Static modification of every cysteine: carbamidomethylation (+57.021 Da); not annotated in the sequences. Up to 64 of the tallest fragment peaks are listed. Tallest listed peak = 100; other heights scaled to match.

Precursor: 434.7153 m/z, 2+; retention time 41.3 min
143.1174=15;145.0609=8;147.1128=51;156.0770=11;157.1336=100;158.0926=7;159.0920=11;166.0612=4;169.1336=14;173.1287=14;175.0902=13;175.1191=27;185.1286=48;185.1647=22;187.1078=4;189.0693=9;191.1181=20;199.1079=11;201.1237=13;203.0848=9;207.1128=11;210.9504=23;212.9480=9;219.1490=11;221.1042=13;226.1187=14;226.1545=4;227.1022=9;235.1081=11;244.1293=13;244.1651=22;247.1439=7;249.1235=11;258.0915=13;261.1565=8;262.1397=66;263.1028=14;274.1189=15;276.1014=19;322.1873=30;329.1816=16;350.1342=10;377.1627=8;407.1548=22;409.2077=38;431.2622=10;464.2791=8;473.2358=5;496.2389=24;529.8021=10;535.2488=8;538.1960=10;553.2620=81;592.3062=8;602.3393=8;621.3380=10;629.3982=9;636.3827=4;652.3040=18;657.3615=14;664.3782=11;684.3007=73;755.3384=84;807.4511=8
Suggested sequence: IAMGSFDK (confident, 99%)
PTMs: none | Calculated monoisotopic mass: 867.4160 Da | Bonds covered: 7 of 7 | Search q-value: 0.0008 | Taxon: Equus caballus | Order taken from the database: none
Assigned peaks:
143.1174=15 = unknown;145.0609=8 = internal GS;147.1128=51 = y1;156.0770=11 = unknown;157.1336=100 = a2;158.0926=7 = unknown;159.0920=11 = unknown;166.0612=4 = unknown;169.1336=14 = unknown;173.1287=14 = unknown;175.0902=13 = internal AM-CO;175.1191=27 = unknown;185.1286=48 = b2;185.1647=22 = unknown;187.1078=4 = unknown;189.0693=9 = internal MG;191.1181=20 = unknown;199.1079=11 = unknown;201.1237=13 = unknown;203.0848=9 = internal AM;207.1128=11 = internal SF-CO;210.9504=23 = unknown;212.9480=9 = unknown;219.1490=11 = unknown;221.1042=13 = unknown;226.1187=14 = unknown;226.1545=4 = unknown;227.1022=9 = unknown;235.1081=11 = internal SF;244.1293=13 = y2-H2O;244.1651=22 = unknown;247.1439=7 = unknown;249.1235=11 = unknown;258.0915=13 = internal MGS-H2O;261.1565=8 = unknown;262.1397=66 = y2;263.1028=14 = internal FD;274.1189=15 = unknown;276.1014=19 = internal MGS;322.1873=30 = unknown;329.1816=16 = unknown;350.1342=10 = internal SFD;377.1627=8 = unknown;407.1548=22 = internal GSFD;409.2077=38 = y3;431.2622=10 = unknown;464.2791=8 = unknown;473.2358=5 = unknown;496.2389=24 = y4;529.8021=10 = unknown;535.2488=8 = y5-H2O;538.1960=10 = unknown;553.2620=81 = y5;592.3062=8 = unknown;602.3393=8 = unknown;621.3380=10 = unknown;629.3982=9 = unknown;636.3827=4 = unknown;652.3040=18 = unknown;657.3615=14 = unknown;664.3782=11 = unknown;684.3007=73 = y6;755.3384=84 = y7;807.4511=8 = unknown

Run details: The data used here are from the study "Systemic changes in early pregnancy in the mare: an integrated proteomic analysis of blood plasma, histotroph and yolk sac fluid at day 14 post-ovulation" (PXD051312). Sample organism: Equus caballus. Proteolytic enzyme: trypsin. Fragmentation type: HCD.